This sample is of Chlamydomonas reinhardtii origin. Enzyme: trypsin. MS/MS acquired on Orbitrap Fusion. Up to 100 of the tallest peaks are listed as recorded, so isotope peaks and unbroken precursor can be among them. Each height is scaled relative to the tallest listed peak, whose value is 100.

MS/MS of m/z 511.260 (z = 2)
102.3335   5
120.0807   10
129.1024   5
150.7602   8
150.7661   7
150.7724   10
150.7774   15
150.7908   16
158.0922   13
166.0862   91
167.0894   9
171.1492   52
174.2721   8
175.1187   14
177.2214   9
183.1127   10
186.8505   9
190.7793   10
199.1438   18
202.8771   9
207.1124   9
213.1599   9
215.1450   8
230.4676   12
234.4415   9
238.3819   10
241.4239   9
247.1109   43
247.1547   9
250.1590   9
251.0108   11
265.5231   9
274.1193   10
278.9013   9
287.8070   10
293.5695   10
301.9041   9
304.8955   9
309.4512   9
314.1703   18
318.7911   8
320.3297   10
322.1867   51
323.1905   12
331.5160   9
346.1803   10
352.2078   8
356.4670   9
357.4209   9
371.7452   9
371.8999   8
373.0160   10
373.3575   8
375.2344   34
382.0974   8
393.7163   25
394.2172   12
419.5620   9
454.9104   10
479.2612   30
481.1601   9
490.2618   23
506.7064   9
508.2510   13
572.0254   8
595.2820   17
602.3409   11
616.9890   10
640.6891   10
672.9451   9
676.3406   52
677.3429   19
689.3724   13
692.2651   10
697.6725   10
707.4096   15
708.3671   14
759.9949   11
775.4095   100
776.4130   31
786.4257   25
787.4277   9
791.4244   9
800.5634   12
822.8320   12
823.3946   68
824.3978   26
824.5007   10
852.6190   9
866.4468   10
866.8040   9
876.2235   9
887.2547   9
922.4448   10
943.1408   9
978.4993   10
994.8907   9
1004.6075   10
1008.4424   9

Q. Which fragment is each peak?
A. 158.09 -> y1-17 | 175.12 -> y1 | 183.11 -> b2-64 | 247.11 -> b2 | 346.18 -> b3 | 375.23 -> y3 | 479.26 -> precursor-64^2 | 490.26 -> y4 | 676.34 -> y5 | 677.34 -> y5 M+1 | 775.41 -> y6 | 776.41 -> y6 M+1 | 922.44 -> y7

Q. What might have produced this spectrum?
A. VM[Oxidation]VWDLSR
Conf.: 0.99
Probably co-isolated: VVDLSADFR, 2+, precursor 511.27. Ions: 199.14 -> b2 | 314.17 -> b3 | 322.19 -> y2 | 508.25 -> y4 | 595.28 -> y5 | 708.37 -> y6 | 823.39 -> y7